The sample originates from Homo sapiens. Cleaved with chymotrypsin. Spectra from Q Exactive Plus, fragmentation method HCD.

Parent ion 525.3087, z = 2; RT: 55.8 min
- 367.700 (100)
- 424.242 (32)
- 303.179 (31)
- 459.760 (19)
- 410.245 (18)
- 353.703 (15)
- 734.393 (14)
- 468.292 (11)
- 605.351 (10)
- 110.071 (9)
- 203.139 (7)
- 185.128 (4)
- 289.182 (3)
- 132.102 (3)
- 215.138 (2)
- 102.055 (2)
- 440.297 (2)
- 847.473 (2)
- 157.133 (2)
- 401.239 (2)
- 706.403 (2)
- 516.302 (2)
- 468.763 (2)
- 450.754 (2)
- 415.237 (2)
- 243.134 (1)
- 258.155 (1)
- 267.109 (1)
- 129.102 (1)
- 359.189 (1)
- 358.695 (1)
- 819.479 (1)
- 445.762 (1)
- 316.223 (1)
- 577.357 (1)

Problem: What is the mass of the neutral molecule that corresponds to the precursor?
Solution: It is 1048.603 Da, since (m/z − 1.00728) × 2 gives that value.

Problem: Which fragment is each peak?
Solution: 367.700 is b(6)^2; 424.242 is b(7)^2; 303.179 is b(5)^2; 459.760 is b(8)^2; 734.393 is b(6); 468.292 is b(4); 605.351 is b(5); 110.071 is immonium H; 203.139 is y(2); 185.128 is y(2)-18; 132.102 is y(1); 215.138 is internal EI-28; 102.055 is immonium E; 440.297 is a(4); 847.473 is b(7); 516.302 is precursor-18^2; 450.754 is b(8)-18^2; 415.237 is b(7)-18^2; 243.134 is internal EI; 258.155 is b(2); 267.109 is internal HE; 359.189 is b(6)-17^2; 358.695 is b(6)-18^2; 819.479 is a(7); 316.223 is y(3); 577.357 is a(5)

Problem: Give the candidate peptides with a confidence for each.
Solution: RTPLHEIAL
Est. probability: 0.99

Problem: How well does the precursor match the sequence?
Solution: Using the theoretical m/z of 525.3087, one obtains an error of -0.1 ppm.

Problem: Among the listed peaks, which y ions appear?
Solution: y1, y2 and y3.

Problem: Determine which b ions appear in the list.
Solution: b2, b4, b5, b6, b7 and b8.